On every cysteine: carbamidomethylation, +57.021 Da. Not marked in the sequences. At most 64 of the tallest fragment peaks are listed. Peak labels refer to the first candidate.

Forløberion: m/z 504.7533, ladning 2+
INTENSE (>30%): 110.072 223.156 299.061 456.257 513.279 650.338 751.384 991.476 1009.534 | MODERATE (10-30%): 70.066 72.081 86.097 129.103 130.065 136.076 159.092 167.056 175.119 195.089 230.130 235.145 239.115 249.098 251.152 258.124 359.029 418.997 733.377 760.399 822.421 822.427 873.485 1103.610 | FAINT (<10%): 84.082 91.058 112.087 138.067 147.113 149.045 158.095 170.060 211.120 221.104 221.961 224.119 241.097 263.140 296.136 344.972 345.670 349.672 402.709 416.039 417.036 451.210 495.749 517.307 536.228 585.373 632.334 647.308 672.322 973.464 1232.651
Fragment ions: 70.066 (imm. P) | 110.072 (imm. H) | 112.087 (imm. R-NH3) | 158.095 (y(1)-NH3) | 159.092 (imm. W) | 175.119 (y(1)) | 195.089 (int HG) | 211.120 (int TH-CO) | 221.104 (int TH-H2O) | 230.130 (a(2)) | 239.115 (int TH) | 258.124 (b(2)) | 296.136 (int THG) | 402.709 (y(8)-H2O^2) | 456.257 (y(4)) | 495.749 (prec-H2O^2) | 513.279 (y(5)) | 650.338 (y(6)) | 733.377 (y(7)-H2O) | 751.384 (y(7)) | 822.421 (y(8))
Possible identities: {"WATHGPPSR": "secure"}
Modifications: none
Chemical formula: C45H65N15O12
Calculated monoisotopic mass: 1007.4937 Da
Precursor mass error: -1.6 ppm
Share of listed intensity explained: 52%
Bonds covered: 6 of 8
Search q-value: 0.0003
From protein: glutamine--fructose-6-phosphate transaminase (isomerizing) (SMACR_00314, A0A8S9A5X9)
Residues whose order the peaks leave open: P6-S8

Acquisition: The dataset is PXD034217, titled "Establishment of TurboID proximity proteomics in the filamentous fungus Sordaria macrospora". Derived from Sordaria macrospora. Experimental condition: material: mycelium; medium: Sordaria Westergaard's medium with 50 nM biotin and 40 mg/L arginine; time: 4 days growth; treatment: biotin boost 10 µM, 30 min; extract: biotin affinity purification (Strep-Tactin). The protein sample was treated with trypsin for digestion. The data come from Q Exactive HF. Fragments with a clear isotope pattern were recalculated as singly charged ions.